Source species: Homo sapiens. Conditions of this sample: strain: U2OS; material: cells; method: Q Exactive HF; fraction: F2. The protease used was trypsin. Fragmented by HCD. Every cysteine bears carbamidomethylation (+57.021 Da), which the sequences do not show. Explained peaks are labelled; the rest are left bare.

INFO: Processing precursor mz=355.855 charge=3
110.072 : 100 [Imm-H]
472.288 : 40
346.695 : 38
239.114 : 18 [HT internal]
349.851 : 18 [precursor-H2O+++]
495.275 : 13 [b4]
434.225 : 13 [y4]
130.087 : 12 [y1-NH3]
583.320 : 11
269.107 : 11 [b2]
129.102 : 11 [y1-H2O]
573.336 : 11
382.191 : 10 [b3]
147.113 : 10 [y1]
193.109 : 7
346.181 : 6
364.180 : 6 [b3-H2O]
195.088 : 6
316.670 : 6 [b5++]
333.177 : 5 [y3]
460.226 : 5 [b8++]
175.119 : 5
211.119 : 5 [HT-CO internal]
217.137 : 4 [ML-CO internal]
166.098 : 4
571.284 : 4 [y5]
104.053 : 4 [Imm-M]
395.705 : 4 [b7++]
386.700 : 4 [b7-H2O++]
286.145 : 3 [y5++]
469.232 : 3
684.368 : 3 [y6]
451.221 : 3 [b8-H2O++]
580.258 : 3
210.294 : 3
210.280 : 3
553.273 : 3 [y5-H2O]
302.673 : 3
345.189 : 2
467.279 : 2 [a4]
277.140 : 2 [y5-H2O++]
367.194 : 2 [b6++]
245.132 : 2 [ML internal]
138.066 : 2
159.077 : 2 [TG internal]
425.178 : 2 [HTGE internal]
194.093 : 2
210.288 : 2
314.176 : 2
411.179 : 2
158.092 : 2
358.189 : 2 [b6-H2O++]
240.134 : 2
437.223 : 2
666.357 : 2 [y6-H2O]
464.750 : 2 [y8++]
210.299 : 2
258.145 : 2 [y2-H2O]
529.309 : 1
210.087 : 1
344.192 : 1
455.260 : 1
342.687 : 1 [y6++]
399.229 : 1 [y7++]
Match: HMLLHTGEK - secure, 99%
Modified residues: none
Molecular formula: C46H76N14O13S
Intensity explained: 64%
Backbone bonds with an ion: 8 of 8
Precursor neutral mass: 1064.543 Da
Stretches of unproven order: none